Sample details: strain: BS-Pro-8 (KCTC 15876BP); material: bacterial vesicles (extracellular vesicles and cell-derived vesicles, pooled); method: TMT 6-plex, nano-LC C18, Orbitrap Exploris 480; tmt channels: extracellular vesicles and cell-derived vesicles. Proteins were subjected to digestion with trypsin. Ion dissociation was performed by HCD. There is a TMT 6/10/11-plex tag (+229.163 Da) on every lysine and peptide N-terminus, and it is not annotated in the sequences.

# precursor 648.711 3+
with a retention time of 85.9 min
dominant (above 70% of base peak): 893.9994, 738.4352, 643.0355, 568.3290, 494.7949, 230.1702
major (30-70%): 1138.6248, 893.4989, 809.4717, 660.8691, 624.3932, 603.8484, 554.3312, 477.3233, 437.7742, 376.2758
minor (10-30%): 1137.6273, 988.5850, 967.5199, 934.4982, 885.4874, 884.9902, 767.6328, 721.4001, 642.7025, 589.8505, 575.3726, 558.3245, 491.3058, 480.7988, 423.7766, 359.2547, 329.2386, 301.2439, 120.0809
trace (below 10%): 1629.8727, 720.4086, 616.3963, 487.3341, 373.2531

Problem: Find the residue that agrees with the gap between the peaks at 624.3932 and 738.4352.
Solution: Observed 114.0420, residue mass 114.0429, matched to asparagine (N).

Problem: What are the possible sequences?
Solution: KSAENFANFTK
P(correct): 99%

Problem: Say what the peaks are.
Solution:
mz,ion
120.0809,imm F
230.1702,cleaved tag
373.2531,b3²⁺
376.2758,y1
437.7742,b4²⁺
477.3233,y2
494.7949,b5²⁺
568.3290,b6²⁺
603.8484,b7²⁺
624.3932,y3
642.7025,p-H2O³⁺
643.0355,p-NH3³⁺
660.8691,b8²⁺
738.4352,y4
809.4717,y5
988.5850,b5

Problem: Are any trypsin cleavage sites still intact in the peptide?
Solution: 1; cleavage was missed after K1.

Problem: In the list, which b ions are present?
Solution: b3, b4, b5, b6, b7 and b8.

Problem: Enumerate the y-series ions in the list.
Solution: y1, y2, y3, y4 and y5.

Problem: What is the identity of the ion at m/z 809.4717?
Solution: The ion observed at m/z 809.4717 is y5. It represents the last 5 residues (ANFTK), charge 1+.